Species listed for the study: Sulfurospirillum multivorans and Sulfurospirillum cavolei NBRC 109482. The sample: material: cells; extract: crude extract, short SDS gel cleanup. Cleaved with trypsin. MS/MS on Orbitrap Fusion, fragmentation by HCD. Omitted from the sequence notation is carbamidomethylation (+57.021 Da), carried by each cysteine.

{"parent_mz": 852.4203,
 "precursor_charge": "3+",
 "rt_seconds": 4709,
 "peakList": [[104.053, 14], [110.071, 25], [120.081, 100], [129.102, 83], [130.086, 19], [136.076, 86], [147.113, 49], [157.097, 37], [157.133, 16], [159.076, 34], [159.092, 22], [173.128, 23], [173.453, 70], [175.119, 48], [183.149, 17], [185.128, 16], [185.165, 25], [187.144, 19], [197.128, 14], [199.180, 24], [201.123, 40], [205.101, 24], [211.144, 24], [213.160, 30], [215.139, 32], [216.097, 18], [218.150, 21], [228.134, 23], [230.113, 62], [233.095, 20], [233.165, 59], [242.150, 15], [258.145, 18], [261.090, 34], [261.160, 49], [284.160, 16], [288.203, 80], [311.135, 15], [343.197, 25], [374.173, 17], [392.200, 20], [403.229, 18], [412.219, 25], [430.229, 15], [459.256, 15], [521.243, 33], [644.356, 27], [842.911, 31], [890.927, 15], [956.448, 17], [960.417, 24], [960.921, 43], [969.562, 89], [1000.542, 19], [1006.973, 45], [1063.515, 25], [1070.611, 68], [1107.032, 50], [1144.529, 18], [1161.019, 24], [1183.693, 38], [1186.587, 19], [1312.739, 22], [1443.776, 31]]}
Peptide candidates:
#1 SAALSLTMSPSMNLENQELIDLR with a sodium ion in place of a proton (+21.982 Da); the site is not settled (confidence 90%)
Measured neutral mass: 2554.239 Da
Ion assignments:
288.203 y2
230.113 b3
1107.032 y19^2
175.119 y1
1006.973 y17^2
159.076 b2
644.356 b7
343.197 b4
412.219 b5-18
1063.515 y18^2
1000.542 y8
403.229 y3
956.448 y16^2
890.927 y15^2
430.229 b5
104.053 imm M